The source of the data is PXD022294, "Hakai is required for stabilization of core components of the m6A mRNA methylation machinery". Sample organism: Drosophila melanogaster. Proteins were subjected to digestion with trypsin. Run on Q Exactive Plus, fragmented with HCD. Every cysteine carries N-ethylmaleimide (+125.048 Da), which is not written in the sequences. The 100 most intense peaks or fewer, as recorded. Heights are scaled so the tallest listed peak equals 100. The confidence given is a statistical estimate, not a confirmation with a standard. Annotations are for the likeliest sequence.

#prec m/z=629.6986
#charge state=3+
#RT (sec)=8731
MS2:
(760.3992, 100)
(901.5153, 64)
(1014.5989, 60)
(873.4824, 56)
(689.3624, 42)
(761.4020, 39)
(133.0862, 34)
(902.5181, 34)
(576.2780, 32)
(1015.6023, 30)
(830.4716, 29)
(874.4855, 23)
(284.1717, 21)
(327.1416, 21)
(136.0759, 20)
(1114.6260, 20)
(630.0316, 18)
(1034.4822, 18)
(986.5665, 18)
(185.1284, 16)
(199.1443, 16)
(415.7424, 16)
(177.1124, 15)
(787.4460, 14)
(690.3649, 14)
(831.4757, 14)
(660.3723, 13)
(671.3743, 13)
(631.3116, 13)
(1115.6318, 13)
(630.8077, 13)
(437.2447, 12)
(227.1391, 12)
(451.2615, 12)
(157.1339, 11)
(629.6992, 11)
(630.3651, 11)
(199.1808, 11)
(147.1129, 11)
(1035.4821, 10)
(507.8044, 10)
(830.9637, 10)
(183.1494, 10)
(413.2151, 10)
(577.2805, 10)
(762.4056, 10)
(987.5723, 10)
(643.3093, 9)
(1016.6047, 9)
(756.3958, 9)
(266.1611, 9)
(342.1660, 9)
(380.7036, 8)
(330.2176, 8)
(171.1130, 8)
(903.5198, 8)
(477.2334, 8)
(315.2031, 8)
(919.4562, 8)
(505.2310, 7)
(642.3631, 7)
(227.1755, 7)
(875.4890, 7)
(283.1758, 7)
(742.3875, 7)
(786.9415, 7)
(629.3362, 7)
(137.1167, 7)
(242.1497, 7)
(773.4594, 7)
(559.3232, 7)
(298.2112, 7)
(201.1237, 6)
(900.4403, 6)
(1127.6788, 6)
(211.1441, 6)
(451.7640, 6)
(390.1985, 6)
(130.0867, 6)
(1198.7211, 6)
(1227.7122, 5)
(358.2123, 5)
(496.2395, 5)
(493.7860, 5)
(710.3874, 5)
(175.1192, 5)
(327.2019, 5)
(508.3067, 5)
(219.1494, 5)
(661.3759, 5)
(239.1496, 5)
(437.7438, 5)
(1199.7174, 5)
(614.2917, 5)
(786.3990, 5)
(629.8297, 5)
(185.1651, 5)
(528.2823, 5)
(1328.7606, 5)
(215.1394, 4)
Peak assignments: 130.0867 (y1-NH3); 136.0759 (immonium Y); 147.1129 (y1); 157.1339 (int(AL-CO)); 171.1130 (int(LG)); 185.1284 (int(AL)); 199.1808 (int(LI-CO)); 211.1441 (b2-NH3); 215.1394 (int(TL)); 227.1755 (int(LI)); 242.1497 (int(LGA)); 266.1611 (y2-H2O); 284.1717 (y2); 298.2112 (int(ALI)); 315.2031 (b3); 380.7036 (y6++); 413.2151 (y3); 415.7424 (b8++); 437.2447 (y7++); 437.7438 (y7++ isotope); 451.2615 (b9++); 451.7640 (b9++ isotope); 477.2334 (int(ALYE)); 493.7860 (y8++); 507.8044 (b10++); 508.3067 (b10++ isotope); 559.3232 (b5); 576.2780 (y4); 577.2805 (y4 isotope); 629.6992 (prec+++); 630.0316 (prec+++ isotope); 630.3651 (prec+++ 2nd isotope); 642.3631 (b6-H2O); 660.3723 (b6); 661.3759 (b6 isotope); 689.3624 (y5); 690.3649 (y5 isotope); 742.3875 (y6-H2O); 760.3992 (y6); 761.4020 (y6 isotope); 762.4056 (y6 2nd isotope); 773.4594 (b7); 786.9415 (y14++); 830.4716 (b8); 831.4757 (b8 isotope); 873.4824 (y7); 874.4855 (y7 isotope); 875.4890 (y7 2nd isotope); 901.5153 (b9); 902.5181 (b9 isotope); 903.5198 (b9 2nd isotope); 986.5665 (y8); 987.5723 (y8 isotope); 1014.5989 (b10); 1015.6023 (b10 isotope); 1016.6047 (b10 2nd isotope); 1114.6260 (y10); 1115.6318 (y10 isotope); 1127.6788 (b11); 1198.7211 (b12); 1199.7174 (b12 isotope); 1227.7122 (y11); 1328.7606 (y12)
Candidate peptides:
1) KVSPFTLGALIALYEHK 0.99
Calculated monoisotopic mass: 1886.0666 Da
Error: +3.9 ppm
Share of listed intensity explained: 74%
Backbone bonds with an ion: 13 of 16
From protein: Glucose-6-phosphate isomerase (Pgi, P52029)
Position in protein: 485-501
Protein's organism: Drosophila melanogaster